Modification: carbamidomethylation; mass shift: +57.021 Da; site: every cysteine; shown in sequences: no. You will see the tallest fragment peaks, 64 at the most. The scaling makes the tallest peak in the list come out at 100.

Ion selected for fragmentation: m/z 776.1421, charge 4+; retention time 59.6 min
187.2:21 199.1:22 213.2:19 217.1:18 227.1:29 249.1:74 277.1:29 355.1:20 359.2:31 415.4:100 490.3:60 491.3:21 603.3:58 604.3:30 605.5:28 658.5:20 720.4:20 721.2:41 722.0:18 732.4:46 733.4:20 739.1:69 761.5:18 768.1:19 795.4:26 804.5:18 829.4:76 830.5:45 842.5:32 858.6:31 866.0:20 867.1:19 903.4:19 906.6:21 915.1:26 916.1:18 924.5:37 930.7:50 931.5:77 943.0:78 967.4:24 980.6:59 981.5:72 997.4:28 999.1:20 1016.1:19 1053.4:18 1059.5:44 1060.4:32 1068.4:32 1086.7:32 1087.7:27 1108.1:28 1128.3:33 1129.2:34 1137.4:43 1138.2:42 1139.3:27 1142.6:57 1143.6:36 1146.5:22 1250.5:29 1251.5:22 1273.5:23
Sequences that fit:
#1 LYTEAWDKDKTQVHIMPDTPEIMLAR, 99%
Formula: C138H217N35O42S2
Precursor mass error: +1.0 ppm
Explained intensity: 46%
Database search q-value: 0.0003
Protein: Nebulin (NEB, P20929)
Position in protein: 3451-3476
Residues whose order the peaks leave open: L1-Y2, T3-A5, W6-K10, T11-H14, P17-D18, L24-R26
Matched peaks:
187.2 21 none
199.1 22 none
213.2 19 none
217.1 18 none
227.1 29 none
249.1 74 a2
277.1 29 b2
355.1 20 none
359.2 31 y3
415.4 100 y7^2
490.3 60 y4
491.3 21 y4 13C
603.3 58 y5
604.3 30 y5 13C
605.5 28 none
658.5 20 none
720.4 20 none
721.2 41 none
722.0 18 none
732.4 46 y6
733.4 20 y6 13C
739.1 69 none
761.5 18 none
768.1 19 none
795.4 26 none
804.5 18 none
829.4 76 y7
830.5 45 y7 13C
842.5 32 y21^3
858.6 31 b14^2
866.0 20 none
867.1 19 none
903.4 19 none
906.6 21 none
915.1 26 b15^2
916.1 18 none
924.5 37 none
930.7 50 y8
931.5 77 none
943.0 78 none
967.4 24 none
980.6 59 b16^2
981.5 72 none
997.4 28 none
999.1 20 none
1016.1 19 none
1053.4 18 none
1059.5 44 none
1060.4 32 none
1068.4 32 none
1086.7 32 b18^2
1087.7 27 none
1108.1 28 none
1128.3 33 none
1129.2 34 none
1137.4 43 b19^2
1138.2 42 none
1139.3 27 none
1142.6 57 y10
1143.6 36 y10 13C
1146.5 22 none
1250.5 29 b10
1251.5 22 b10 13C
1273.5 23 y11

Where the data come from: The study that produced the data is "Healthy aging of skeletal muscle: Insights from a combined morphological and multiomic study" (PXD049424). The sample was taken from Homo sapiens. Sample details: material: skeletal muscle biopsy; clinical group: healthy (no neuromuscular disorder); extract: whole tissue protein lysate, tryptic digest. Proteins were digested with trypsin. Tandem mass spectra were obtained on Orbitrap Fusion Lumos by means of HCD fragmentation. Expect fragment mass errors of up to 0.5 m/z.